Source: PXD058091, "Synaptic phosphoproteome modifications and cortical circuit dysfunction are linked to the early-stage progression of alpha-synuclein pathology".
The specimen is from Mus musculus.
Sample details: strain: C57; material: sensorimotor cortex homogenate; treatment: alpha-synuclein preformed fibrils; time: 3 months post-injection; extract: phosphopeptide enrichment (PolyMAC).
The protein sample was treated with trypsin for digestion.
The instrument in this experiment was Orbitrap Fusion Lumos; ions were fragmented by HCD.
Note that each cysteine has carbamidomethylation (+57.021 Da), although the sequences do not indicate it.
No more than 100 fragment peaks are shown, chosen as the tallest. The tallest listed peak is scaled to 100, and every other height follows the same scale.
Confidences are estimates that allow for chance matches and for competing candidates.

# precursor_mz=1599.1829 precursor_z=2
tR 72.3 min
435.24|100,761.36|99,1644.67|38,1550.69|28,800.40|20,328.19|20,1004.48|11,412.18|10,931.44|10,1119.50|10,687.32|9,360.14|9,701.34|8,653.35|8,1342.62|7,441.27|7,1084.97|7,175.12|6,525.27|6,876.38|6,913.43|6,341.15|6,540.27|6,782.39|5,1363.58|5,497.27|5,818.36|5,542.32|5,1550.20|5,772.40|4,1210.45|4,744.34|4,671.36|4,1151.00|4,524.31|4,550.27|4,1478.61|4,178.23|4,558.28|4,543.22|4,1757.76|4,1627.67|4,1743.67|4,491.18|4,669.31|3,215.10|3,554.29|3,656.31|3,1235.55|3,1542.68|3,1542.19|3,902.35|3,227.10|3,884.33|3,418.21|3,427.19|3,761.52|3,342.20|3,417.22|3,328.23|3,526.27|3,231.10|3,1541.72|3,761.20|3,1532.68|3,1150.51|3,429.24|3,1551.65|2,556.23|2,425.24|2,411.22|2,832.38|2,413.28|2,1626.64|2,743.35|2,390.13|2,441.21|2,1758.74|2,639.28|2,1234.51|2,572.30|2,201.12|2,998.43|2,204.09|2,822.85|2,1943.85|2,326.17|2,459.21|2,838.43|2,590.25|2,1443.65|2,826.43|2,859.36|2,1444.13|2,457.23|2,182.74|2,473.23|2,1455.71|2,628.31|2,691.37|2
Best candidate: VDIITEEMPENALPS(ph)DEDDKDPNDPYR
Probability correct: 99%
Formula: C131H202N33O56PS
Monoisotopic mass: 3196.3432 Da
Mass error: +2.5 ppm
Cleavages seen: 19 of 26
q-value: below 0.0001
Protein: AP-3 complex subunit delta-1 (Ap3d1, O54774)
Position in protein: 770-796
Measured neutral mass: 3196.351 Da
Marked peaks:
m/z 175.12: y1
m/z 215.10: b2
m/z 227.10: int. PE
m/z 231.10: int. TE
m/z 328.19: b3
m/z 341.15: int. PEN
m/z 342.20: int. DII
m/z 360.14: int. TEE
m/z 390.13: int. EEM
m/z 412.18: int. PENA
m/z 413.28: a4
m/z 417.22: y3-H2O
m/z 418.21: y3-NH3
m/z 435.24: y3
m/z 441.27: b4
m/z 473.23: int. ITEE
m/z 491.18: int. TEEM
m/z 524.31: b5-H2O
m/z 525.27: int. PENAL
m/z 542.32: b5
m/z 550.27: y4
m/z 653.35: b6-H2O
m/z 671.36: b6
m/z 743.35: y6-H2O
m/z 744.34: y6-NH3
m/z 761.36: y6
m/z 772.40: a7
m/z 782.39: b7-H2O
m/z 800.40: b7
m/z 822.85: y14-H3PO4++
m/z 859.36: y7-NH3
m/z 876.38: y7
m/z 913.43: b8-H2O
m/z 931.44: b8
m/z 1004.48: y8
m/z 1084.97: y19-H3PO4++
m/z 1119.50: y9
m/z 1150.51: y20-H3PO4++
m/z 1234.51: y10
m/z 1342.62: b12
m/z 1363.58: y11
m/z 1455.71: b13
m/z 1478.61: y12
m/z 1550.20: prec-H3PO4++
m/z 1644.67: y14-H3PO4
m/z 1757.76: y15-H3PO4